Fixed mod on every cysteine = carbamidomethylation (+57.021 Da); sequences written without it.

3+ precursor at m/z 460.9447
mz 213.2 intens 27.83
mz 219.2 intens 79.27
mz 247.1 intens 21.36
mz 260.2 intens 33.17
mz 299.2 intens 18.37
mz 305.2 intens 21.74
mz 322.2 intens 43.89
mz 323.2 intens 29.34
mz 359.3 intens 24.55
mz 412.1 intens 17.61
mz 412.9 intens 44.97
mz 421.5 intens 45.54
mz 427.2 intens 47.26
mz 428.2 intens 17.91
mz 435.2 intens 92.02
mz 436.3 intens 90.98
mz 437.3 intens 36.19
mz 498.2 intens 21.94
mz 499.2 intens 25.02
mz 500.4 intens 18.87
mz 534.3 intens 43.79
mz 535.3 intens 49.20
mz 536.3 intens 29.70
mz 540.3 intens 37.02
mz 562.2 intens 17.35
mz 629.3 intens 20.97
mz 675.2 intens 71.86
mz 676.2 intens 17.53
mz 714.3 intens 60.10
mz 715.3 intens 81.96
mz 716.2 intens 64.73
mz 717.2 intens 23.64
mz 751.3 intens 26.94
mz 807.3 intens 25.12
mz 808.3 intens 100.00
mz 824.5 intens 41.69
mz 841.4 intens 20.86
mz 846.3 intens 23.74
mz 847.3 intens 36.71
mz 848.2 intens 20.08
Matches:
1) KQGILPDNGVVLK (0.99)
Modified residues: none | Calculated mass: 1379.8136 Da | Error: -1.0 ppm | Protein match: Phosphoglucomutase (pgcA, P18159) | Position in protein: 342-354 | Protein's organism: Bacillus subtilis | Residues whose order the peaks leave open: K1-G3, P6-D7, N8-V10, L12-K13
What each peak is: 260.2: y2 | 359.3: y3 | 629.3: y6 | 841.4: y8 | 421.5: y8(2+) | 534.3: y10(2+) | 427.2: b4 | 540.3: b5 | 428.2: b4+i

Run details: Sample source (organism): Bacillus subtilis subsp. subtilis NCIB 3610 = ATCC 6051 = DSM 10. Experimental condition: strain: NCIB 3610; material: pellicle biofilm cells; time: 32 h. Proteins were proteolysed with trypsin. Fragmentation | HCD. Fragments were measured at unit resolution, so match them within 0.5 m/z.